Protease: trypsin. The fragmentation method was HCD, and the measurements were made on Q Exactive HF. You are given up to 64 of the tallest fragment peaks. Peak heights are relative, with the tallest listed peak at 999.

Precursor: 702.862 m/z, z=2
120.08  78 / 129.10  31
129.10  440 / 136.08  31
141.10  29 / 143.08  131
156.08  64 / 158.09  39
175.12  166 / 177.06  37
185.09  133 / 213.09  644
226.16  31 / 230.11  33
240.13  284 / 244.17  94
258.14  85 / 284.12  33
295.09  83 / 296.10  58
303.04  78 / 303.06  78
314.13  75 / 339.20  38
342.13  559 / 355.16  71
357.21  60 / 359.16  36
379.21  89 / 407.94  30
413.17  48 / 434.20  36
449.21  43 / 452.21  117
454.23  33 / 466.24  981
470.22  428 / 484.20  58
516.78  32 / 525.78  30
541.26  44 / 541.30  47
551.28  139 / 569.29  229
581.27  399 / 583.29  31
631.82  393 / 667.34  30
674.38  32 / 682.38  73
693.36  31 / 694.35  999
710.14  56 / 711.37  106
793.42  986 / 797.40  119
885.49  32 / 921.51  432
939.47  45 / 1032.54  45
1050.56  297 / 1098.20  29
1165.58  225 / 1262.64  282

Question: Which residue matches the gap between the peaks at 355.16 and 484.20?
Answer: Between the peaks lies a gap of 129.04, matching glutamate (E), for which the residue mass is 129.04.

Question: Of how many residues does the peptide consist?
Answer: 13 amino acid residues.

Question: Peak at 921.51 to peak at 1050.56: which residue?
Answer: gap=129.05; residue=glutamate (E); residue mass=129.04

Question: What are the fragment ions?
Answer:
mz,ion
175.12,y1
379.21,y3
466.24,y4
581.27,y5
694.35,y6
793.42,y7
921.51,y8
1050.56,y9
525.78,y9++
1165.58,y10
583.29,y10++
1262.64,y11
631.82,y11++
667.34,y12++
143.08,b2
240.13,b3
355.16,b4
484.20,b5
711.37,b7
939.47,b9
158.09,y1-NH3
449.21,y4-NH3
1032.54,y9-H2O
516.78,y9-H2O++
693.36,b7-H2O
185.09,int. PD-CO
213.09,int. PD
258.14,int. EK
284.12,int. APD
339.20,int. EKV-H2O
342.13,int. PDE
357.21,int. EKV
413.17,int. APDE
470.22,int. PDEK
569.29,int. PDEKV
682.38,int. PDEKVL
120.08,F immonium

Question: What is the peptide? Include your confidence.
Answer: AAPDEKVLDSGFR
Reliability: confident

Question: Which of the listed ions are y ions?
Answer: y1, y3, y4, y5, y6, y7, y8, y9, y10, y11 and y12.

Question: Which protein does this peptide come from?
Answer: Polymeric immunoglobulin receptor (PIGR, P01833), residues 580 to 592.